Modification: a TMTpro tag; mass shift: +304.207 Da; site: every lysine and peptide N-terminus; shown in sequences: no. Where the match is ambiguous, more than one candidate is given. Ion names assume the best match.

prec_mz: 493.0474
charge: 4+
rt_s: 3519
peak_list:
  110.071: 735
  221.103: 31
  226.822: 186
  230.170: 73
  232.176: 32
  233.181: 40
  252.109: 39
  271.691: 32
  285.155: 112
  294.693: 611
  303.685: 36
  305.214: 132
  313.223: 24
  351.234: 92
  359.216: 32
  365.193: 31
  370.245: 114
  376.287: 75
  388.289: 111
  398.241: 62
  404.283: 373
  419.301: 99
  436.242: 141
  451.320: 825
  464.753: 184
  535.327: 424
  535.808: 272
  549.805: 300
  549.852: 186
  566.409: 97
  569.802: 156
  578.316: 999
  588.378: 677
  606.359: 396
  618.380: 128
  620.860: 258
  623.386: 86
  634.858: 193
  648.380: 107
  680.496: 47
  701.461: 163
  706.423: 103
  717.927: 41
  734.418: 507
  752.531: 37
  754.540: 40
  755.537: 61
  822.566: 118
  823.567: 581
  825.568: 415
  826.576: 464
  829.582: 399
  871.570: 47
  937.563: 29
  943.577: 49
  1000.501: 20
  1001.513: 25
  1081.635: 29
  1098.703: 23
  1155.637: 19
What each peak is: 451.320 y1 | 588.378 y2 | 294.693 y2^2 | 701.461 y3 | 351.234 y3^2 | 871.570 y5 | 1098.703 y8 | 549.852 y8^2 | 618.380 y9^2 | 717.927 y11^2 | 404.283 b1 | 535.327 b2 | 606.359 b3 | 734.418 b4 | 436.242 b5^2 | 464.753 b6^2 | 549.805 b8^2 | 578.316 b9^2 | 634.858 b10^2 | 569.802 b9-NH3^2 | 376.287 a1 | 706.423 a4 | 252.109 internal HGG | 285.155 internal GGLG | 365.193 internal HGGL | 110.071 Imm-H | 305.214 cleaved tag
What it could be: {"VMAQHGGLGIIHK": "very high, 99%"}
PTMs: only the fixed ones
Formula: C76[13C]14H151N21[15N]4O21S
Theoretical neutral mass: 1968.1588 Da
Precursor error: +0.9 ppm
Matched intensity: 66%
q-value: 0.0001
Protein's organism: Bdellovibrio bacteriovorus
Neutral mass: 1968.160 Da

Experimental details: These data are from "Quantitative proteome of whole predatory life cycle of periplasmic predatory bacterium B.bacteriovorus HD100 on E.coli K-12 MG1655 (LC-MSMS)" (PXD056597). Sampled organism(s): Bdellovibrio bacteriovorus HD100. Experimental condition: strain: HD100 and K-12 MG1655; material: cell pellet; genotype: wild type; medium: Ca/HEPES buffer. Digested with trypsin. Instrument | Orbitrap Fusion Lumos.